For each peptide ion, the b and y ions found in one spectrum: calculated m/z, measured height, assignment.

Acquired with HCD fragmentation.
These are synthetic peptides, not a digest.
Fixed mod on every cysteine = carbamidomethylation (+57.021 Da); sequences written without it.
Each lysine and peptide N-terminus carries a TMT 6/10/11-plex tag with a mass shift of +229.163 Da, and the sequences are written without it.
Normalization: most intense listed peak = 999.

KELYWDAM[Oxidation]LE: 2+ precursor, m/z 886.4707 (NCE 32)
148.060 | 30 [y1+]
261.145 | 60 [y2+]
408.180 | 30 [y3+]
587.428 | 40 [b1+]
589.852 | 90 [b5++]
647.366 | 999 [b6++]
682.884 | 729 [b7++]
716.471 | 50 [b2+]
756.402 | 330 [b8++]
812.944 | 50 [b9++]
829.555 | 60 [b3+]
992.618 | 70 [b4+]
1178.697 | 30 [b5+]
1293.724 | 80 [b6+]
1364.761 | 30 [b7+]

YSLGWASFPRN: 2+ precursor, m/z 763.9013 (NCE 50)
133.061 | 40 [y1+]
289.162 | 20 [y2+]
386.215 | 180 [y3+]
393.234 | 779 [b1+]
480.266 | 889 [b2+]
533.283 | 60 [y4+]
593.350 | 390 [b3+]
620.315 | 40 [y5+]
650.371 | 999 [b4+]
836.450 | 200 [b5+]
907.488 | 70 [b6+]
994.520 | 30 [b7+]

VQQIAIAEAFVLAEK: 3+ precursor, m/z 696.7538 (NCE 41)
376.276 | 689 [y1+]
457.297 | 70 [b2+]
505.318 | 589 [y2+]
576.355 | 719 [y3+]
585.356 | 300 [b3+]
689.440 | 500 [y4+]
698.440 | 290 [b4+]
769.477 | 999 [b5+]
788.508 | 120 [y5+]
882.561 | 380 [b6+]
935.576 | 70 [y6+]
953.598 | 100 [b7+]
1082.641 | 90 [b8+]
1153.678 | 130 [b9+]

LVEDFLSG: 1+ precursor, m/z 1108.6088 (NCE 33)
343.254 | 420 [b1+]
442.323 | 320 [b2+]
571.365 | 230 [b3+]
686.392 | 999 [b4+]
833.461 | 490 [b5+]
946.545 | 270 [b6+]
1033.577 | 100 [b7+]